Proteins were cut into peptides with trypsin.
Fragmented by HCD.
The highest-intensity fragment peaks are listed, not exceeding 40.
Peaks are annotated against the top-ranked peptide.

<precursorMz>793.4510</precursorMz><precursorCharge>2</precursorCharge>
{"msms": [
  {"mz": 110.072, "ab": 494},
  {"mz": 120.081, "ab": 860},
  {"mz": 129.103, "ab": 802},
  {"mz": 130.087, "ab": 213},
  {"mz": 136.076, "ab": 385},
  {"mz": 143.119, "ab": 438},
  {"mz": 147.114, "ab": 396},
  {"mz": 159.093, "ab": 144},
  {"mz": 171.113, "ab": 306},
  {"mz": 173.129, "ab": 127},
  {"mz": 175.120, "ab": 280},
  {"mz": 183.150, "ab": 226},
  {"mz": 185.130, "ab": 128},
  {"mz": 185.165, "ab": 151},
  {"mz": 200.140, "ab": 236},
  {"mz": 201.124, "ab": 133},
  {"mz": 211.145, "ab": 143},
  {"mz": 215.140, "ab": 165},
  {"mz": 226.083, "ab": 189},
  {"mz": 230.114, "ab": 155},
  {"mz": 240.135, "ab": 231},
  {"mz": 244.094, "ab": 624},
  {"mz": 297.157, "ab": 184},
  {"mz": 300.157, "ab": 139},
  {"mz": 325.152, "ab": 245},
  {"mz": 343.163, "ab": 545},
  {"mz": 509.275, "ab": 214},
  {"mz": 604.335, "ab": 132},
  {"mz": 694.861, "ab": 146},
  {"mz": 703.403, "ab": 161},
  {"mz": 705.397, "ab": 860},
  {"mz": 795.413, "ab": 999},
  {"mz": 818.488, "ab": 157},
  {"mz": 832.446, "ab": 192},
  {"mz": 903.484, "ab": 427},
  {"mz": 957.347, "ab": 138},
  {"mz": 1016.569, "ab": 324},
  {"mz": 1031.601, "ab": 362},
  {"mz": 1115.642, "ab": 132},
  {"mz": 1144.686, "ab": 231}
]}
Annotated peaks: imm(F) at 120.081 | y1-18 at 129.103 | y1-17 at 130.087 | y1 at 147.114 | b2-18 at 226.083 | b2 at 244.094 | b3-18 at 325.152 | b3 at 343.163 | y5 at 509.275 | y7 at 705.397 | y8 at 818.488 | y11 at 1031.601 | y12 at 1144.686
Top hit: ENVVLGGVIPVGTGFK - 99%
Mass error: -0.1 ppm | Cleavages seen: 8 of 15 | Observed mass: 1584.887 Da | Order taken from the database: E1-N2, G6-V8, P10-V11, G12-F15